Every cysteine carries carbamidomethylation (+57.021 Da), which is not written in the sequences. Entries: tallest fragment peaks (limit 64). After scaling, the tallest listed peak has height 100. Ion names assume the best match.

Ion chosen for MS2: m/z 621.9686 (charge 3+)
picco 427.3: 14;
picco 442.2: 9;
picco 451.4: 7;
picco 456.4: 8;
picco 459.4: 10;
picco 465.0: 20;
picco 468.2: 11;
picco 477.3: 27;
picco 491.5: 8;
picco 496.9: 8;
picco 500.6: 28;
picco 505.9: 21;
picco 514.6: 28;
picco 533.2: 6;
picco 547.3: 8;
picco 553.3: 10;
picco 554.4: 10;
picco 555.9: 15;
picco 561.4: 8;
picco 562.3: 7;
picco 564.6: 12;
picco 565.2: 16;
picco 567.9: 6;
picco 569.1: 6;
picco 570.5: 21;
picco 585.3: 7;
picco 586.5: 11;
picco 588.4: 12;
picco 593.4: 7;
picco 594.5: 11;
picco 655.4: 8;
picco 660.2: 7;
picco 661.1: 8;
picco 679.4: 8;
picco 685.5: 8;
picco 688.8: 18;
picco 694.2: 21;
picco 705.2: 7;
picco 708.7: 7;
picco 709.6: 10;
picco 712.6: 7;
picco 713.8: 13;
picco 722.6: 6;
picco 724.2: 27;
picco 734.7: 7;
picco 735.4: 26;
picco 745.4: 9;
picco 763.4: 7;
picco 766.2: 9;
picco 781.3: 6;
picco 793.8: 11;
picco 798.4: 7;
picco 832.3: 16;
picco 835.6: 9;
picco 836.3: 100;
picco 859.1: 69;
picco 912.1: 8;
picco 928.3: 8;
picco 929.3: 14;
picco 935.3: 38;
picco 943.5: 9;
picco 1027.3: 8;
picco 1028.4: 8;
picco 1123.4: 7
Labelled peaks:
836.3	y8
859.1	b17 2+
935.3	y9
477.3	y5
724.2	b7-NH3
735.4	y7
505.9	b10-H2O 2+
694.2	b13 2+
565.2	b11 2+
929.3	b9
468.2	y9 2+
553.3	b5-H2O or y11-H2O 2+
442.2	b4
766.2	b15 2+
685.5	b13-H2O 2+
1123.4	y11
798.4	b8
781.3	b8-NH3
Peptide: QNKAEGLGMVTEEGSGEK (prob. 99%)
PTMs: none
Calculated monoisotopic mass: 1862.8680 Da
Precursor error: +8.6 ppm
Explained intensity: 47%
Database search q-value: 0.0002
Source protein: Ryanodine receptor 2 (Ryr2, E9Q401)
Position in protein: 3810-3827
Taxon: Mus musculus
Neutral mass: 1862.884 Da
Residues whose order the peaks leave open: Q1-A4, E5-L7, G14-S15, G16-E17

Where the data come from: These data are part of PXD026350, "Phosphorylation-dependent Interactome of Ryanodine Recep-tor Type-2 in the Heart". Source organism: Mus musculus. Experimental condition: material: heart ventricle lysate. Protein digestion was performed with trypsin. Instrument: LTQ Orbitrap Discovery, CID. Fragment m/z values are accurate only to about 0.5.